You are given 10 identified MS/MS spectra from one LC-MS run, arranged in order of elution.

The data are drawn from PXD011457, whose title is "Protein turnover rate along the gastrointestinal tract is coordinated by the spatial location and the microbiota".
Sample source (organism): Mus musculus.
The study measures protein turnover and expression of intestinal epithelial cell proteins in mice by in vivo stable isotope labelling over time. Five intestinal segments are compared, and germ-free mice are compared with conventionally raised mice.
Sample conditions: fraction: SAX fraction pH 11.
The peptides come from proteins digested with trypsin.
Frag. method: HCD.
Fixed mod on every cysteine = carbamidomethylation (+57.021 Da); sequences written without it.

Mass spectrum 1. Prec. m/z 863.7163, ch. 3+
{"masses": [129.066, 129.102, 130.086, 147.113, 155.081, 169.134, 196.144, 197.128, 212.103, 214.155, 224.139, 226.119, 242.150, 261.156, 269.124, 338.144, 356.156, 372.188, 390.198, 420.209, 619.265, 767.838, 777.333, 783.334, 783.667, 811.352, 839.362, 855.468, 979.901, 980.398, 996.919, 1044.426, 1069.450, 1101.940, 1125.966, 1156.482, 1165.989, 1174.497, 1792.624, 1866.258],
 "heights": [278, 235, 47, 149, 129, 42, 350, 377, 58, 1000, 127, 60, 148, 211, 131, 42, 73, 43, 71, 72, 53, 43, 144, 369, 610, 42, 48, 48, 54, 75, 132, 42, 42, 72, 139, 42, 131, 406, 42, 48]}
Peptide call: QIPGGGSGGGGSGSGGGGGGSGGGRSAGGDENK (prob. 0.90)
Chemical formula: C97H157N39O45
Mass error: +2.9 ppm
Taxon: Mus musculus
Neutral mass: 2588.127 Da
Ion assignments: 129.07 [internal AG]; 129.10 [y1-H2O]; 130.09 [y1-NH3]; 147.11 [y1]; 155.08 [internal PG]; 212.10 [internal PGG]; 214.16 [a2]; 224.14 [b2-H2O]; 242.15 [b2]; 261.16 [y2]; 269.12 [internal PGGG]; 356.16 [internal PGGGS]; 372.19 [y3-H2O]; 390.20 [y3]; 619.27 [y6]; 777.33 [y8]; 783.33 [y31³⁺]; 783.67 [y31³⁺ isotope]; 839.36 [y21²⁺]; 996.92 [y26²⁺]; 1125.97 [y30²⁺]; 1156.48 [b31-NH3²⁺]; 1165.99 [y31-NH3²⁺]; 1174.50 [y31²⁺]

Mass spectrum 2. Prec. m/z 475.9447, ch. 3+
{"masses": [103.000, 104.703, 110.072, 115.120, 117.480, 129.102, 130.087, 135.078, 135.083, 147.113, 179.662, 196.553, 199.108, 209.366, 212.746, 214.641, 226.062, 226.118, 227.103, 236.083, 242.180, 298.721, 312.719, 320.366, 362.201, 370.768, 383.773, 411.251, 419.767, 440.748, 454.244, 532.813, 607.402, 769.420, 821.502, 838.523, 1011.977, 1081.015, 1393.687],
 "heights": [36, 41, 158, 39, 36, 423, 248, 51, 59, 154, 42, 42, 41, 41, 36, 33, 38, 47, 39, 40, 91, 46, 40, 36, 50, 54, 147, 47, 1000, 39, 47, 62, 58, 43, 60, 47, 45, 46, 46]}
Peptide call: RRVVIVDPETNK (prob. 0.90)
Chemical formula: C61H108N20O19
Mass error: +1.6 ppm
Taxon: Mus musculus
Neutral mass: 1424.812 Da
Ion assignments: 129.10 [y1-H2O]; 130.09 [y1-NH3]; 147.11 [y1]; 199.11 [internal PE-CO]; 227.10 [internal PE]; 312.72 [b5²⁺]; 362.20 [y3]; 411.25 [b7-NH3²⁺]; 419.77 [b7²⁺]; 532.81 [b9²⁺]; 607.40 [b5-NH3]; 821.50 [b7-NH3]; 838.52 [b7]

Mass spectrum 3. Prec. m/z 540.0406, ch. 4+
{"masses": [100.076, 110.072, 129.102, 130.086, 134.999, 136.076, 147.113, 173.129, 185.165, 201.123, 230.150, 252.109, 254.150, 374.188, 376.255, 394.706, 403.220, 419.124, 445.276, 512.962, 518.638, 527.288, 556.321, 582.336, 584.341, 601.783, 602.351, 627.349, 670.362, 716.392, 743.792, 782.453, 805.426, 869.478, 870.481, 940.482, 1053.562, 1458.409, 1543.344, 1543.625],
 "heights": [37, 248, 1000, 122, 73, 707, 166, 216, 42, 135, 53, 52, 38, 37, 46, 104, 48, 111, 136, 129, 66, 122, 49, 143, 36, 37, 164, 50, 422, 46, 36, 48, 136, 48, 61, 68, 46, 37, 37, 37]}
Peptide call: LARASGNYATVISHNPETKK (prob. 0.90)
Chemical formula: C93H153N29O30
Mass error: -0.2 ppm
Neutral mass: 2156.133 Da
Ion assignments: 110.07 [H immonium]; 129.10 [y1-H2O]; 130.09 [y1-NH3]; 136.08 [Y immonium]; 147.11 [y1]; 173.13 [internal TV-CO]; 201.12 [internal TV]; 230.15 [internal TK]; 252.11 [internal HN]; 376.26 [y3]; 527.29 [y9²⁺]; 556.32 [b6]; 584.34 [y5-H2O]; 602.35 [y5]; 627.35 [y11²⁺]; 670.36 [b7]; 716.39 [y6]; 940.48 [y8]; 1053.56 [y9]
Apparently also in the isolation window: SKCEELSSLHGQLK (3+, m/z 539.28): 445.28 [y4]; 582.34 [y5]; 782.45 [y7]; 869.48 [y8]

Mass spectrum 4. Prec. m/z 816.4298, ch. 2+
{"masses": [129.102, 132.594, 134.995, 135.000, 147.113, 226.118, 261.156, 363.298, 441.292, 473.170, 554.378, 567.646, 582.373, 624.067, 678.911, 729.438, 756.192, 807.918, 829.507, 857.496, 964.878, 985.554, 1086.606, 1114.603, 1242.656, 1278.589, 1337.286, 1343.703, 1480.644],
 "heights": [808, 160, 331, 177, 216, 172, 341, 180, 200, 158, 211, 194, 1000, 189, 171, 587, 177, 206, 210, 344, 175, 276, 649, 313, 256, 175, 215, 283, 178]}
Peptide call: GGRVVIFQQEQENK (prob. 0.99)
Chemical formula: C70H114N22O23
Mass error: +1.4 ppm
Taxon: Mus musculus
Neutral mass: 1630.845 Da
Ion assignments: 129.10 [y1-H2O]; 147.11 [y1]; 261.16 [y2]; 554.38 [a6]; 582.37 [b6]; 729.44 [b7]; 807.92 [precursor-NH3²⁺]; 829.51 [a8]; 857.50 [b8]; 985.55 [b9]; 1086.61 [a10]; 1114.60 [b10]; 1242.66 [b11]; 1343.70 [y11-H2O]

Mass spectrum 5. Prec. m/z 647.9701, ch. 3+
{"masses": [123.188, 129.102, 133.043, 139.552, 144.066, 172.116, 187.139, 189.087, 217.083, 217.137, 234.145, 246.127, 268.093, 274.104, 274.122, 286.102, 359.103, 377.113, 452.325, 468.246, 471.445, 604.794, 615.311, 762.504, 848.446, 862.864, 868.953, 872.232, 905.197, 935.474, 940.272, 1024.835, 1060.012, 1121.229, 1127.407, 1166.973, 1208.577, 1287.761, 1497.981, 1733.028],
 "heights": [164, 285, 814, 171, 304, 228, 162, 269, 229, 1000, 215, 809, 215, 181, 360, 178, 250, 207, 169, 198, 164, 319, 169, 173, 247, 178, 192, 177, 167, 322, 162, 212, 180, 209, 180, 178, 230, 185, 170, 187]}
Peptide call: DTCIMISGESGAGKTEASK (prob. 0.90)
Chemical formula: C77H132N22O32S2
Mass error: +3.4 ppm
Taxon: Mus musculus
Neutral mass: 1940.888 Da
Ion assignments: 129.10 [y1-H2O]; 133.04 [C(cam) immonium]; 189.09 [a2]; 217.08 [b2]; 234.15 [y2]; 274.10 [internal SGE]; 359.10 [b3-H2O]; 377.11 [b3]; 468.25 [y10²⁺]; 604.79 [y13²⁺]; 848.45 [y9]; 935.47 [y10]; 1208.58 [y13]

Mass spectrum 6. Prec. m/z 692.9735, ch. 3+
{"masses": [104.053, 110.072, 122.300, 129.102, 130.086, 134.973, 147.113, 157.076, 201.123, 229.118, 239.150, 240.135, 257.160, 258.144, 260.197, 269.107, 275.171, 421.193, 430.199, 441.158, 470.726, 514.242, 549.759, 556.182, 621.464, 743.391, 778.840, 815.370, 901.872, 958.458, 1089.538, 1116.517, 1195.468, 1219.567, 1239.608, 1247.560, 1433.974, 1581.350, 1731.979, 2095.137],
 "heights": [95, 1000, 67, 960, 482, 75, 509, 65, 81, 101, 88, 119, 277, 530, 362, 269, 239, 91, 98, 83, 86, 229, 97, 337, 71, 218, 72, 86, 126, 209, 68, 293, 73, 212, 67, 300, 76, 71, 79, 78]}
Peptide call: MHARDFTVSAMHGDMDQK (prob. 0.90)
Chemical formula: C85H133N27O28S3
Mass error: +0.5 ppm
Taxon: Mus musculus
Neutral mass: 2075.899 Da
Ion assignments: 104.05 [M immonium]; 110.07 [H immonium]; 129.10 [y1-H2O]; 130.09 [y1-NH3]; 147.11 [y1]; 201.12 [internal TV]; 257.16 [y2-H2O]; 258.14 [y2-NH3]; 269.11 [b2]; 275.17 [y2]; 421.19 [b7-H2O²⁺]; 430.20 [b7²⁺]; 441.16 [internal MHGD]; 470.73 [b8-H2O²⁺]; 514.24 [b9-H2O²⁺]; 549.76 [b10-H2O²⁺]; 778.84 [b14²⁺]; 901.87 [b16²⁺]; 958.46 [b8]; 1116.52 [b10]; 1219.57 [a11]; 1247.56 [b11]

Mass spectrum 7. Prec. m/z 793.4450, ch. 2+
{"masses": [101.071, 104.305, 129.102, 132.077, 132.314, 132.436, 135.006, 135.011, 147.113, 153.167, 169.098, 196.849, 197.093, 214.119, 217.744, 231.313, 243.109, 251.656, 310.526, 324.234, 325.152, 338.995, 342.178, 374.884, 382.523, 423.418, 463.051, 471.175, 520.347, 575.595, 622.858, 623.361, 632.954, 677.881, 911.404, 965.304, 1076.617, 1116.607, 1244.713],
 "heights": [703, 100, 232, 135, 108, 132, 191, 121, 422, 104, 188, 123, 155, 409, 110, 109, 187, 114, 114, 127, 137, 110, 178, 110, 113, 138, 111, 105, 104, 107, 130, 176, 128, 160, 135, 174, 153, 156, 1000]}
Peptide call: VNQPASFAIRLNGAK (prob. 0.90)
Chemical formula: C70H116N22O20
Mass error: +1.1 ppm
Taxon: Mus musculus
Neutral mass: 1584.875 Da
Ion assignments: 101.07 [Q immonium]; 129.10 [y1-H2O]; 147.11 [y1]; 197.09 [b2-NH3]; 214.12 [b2]; 243.11 [internal NGA]; 325.15 [b3-NH3]; 342.18 [b3]; 622.86 [y12²⁺]; 623.36 [y12²⁺ isotope]; 677.88 [y13-H2O²⁺]; 1076.62 [y10]; 1244.71 [y12]

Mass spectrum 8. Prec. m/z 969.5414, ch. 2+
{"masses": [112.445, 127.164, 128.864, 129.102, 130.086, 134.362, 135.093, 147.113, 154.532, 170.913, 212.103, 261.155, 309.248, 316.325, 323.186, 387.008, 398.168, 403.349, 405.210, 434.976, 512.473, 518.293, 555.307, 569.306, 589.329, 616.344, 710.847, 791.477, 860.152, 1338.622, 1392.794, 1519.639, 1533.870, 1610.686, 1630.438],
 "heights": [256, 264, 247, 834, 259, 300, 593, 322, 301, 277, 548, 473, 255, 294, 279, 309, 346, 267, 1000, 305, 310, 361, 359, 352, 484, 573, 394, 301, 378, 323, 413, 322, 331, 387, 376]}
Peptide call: ELQRQASPNIVIALSGNK (prob. 0.90)
Chemical formula: C83H144N26O27
Mass error: -0.6 ppm
Taxon: Mus musculus
Neutral mass: 1937.068 Da
Ion assignments: 129.10 [y1-H2O]; 130.09 [y1-NH3]; 147.11 [y1]; 261.16 [y2]; 405.21 [y4]; 518.29 [y5]; 569.31 [b10²⁺]; 589.33 [y6]; 1533.87 [b14]

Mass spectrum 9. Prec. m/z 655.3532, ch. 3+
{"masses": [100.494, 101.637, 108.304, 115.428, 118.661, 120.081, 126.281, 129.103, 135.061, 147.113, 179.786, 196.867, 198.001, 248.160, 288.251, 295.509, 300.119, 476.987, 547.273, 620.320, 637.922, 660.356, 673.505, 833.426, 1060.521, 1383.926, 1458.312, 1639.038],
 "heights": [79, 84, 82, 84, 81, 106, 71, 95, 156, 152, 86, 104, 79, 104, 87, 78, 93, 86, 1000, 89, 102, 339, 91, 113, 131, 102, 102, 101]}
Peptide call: TRTFNVNTGSLLLPSDTK (prob. 0.90)
Chemical formula: C85H142N24O29
Mass error: +0.2 ppm
Taxon: Mus musculus
Neutral mass: 1963.038 Da
Ion assignments: 120.08 [F immonium]; 129.10 [y1-H2O]; 147.11 [y1]; 248.16 [y2]; 300.12 [internal PSD]; 547.27 [y5]; 620.32 [b5]; 660.36 [y6]; 833.43 [b7]; 1060.52 [b10-H2O]

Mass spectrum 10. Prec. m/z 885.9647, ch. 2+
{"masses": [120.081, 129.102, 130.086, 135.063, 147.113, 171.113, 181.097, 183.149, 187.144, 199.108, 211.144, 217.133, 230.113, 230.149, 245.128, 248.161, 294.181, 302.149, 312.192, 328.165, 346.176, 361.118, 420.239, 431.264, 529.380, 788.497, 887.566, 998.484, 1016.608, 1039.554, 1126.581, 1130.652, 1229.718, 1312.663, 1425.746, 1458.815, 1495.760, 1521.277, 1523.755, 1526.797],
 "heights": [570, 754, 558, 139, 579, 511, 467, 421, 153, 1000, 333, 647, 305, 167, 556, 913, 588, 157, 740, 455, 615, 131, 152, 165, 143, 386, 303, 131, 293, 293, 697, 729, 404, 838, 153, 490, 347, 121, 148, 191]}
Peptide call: FPTLWSGARSTYGVTK (prob. 0.90)
Chemical formula: C82H123N21O23
Mass error: +2.7 ppm
Taxon: Mus musculus
Neutral mass: 1769.915 Da
Ion assignments: 120.08 [F immonium]; 129.10 [y1-H2O]; 130.09 [y1-NH3]; 147.11 [y1]; 171.11 [internal PT-CO]; 181.10 [internal PT-H2O]; 199.11 [internal PT]; 217.13 [a2]; 230.15 [y2-H2O]; 245.13 [b2]; 248.16 [y2]; 294.18 [internal PTL-H2O]; 312.19 [internal PTL]; 328.17 [b3-H2O]; 346.18 [b3]; 1039.55 [y10]; 1126.58 [y11]; 1312.66 [y12]; 1425.75 [y13]; 1495.76 [a14]; 1523.76 [b14]; 1526.80 [y14]